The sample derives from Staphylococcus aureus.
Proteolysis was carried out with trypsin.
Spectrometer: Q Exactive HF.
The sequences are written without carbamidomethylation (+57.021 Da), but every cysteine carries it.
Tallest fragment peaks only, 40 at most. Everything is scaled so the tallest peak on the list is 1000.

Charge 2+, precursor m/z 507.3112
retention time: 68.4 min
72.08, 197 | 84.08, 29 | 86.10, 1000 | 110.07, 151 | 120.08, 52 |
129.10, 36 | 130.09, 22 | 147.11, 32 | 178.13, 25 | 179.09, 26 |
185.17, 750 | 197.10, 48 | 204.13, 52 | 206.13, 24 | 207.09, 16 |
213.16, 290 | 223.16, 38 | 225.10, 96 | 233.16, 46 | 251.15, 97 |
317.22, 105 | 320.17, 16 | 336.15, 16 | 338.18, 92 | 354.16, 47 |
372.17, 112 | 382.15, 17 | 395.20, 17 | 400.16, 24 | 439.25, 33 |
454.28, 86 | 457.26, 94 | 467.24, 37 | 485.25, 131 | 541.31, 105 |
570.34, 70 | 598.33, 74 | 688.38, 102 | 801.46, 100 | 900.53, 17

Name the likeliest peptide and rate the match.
{"IVLFSHLGK": "very high, 99%"}

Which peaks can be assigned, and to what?
mz,ion
72.08,imm V
84.08,imm K-NH3
86.10,imm L/I
110.07,imm H
120.08,imm F
129.10,y1-H2O
130.09,y1-NH3
147.11,y1
185.17,a2
197.10,int(SH-CO)
204.13,y2
207.09,int(SH-H2O)
213.16,b2
223.16,int(HL-CO)
225.10,int(SH)
251.15,int(HL)
317.22,y3
320.17,int(SHL-H2O)
338.18,int(SHL)
354.16,int(FSH-H2O)
372.17,int(FSH)
395.20,int(SHLG)
454.28,y4
485.25,int(LFSH)
541.31,y5
688.38,y6
801.46,y7
900.53,y8

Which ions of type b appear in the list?
b2.

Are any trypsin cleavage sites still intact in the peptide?
Missed sites: 0.

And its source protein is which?
Phosphoglycerate kinase (pgk, P68820), residues 54 to 62 (not unique: other genes encoding it, 1).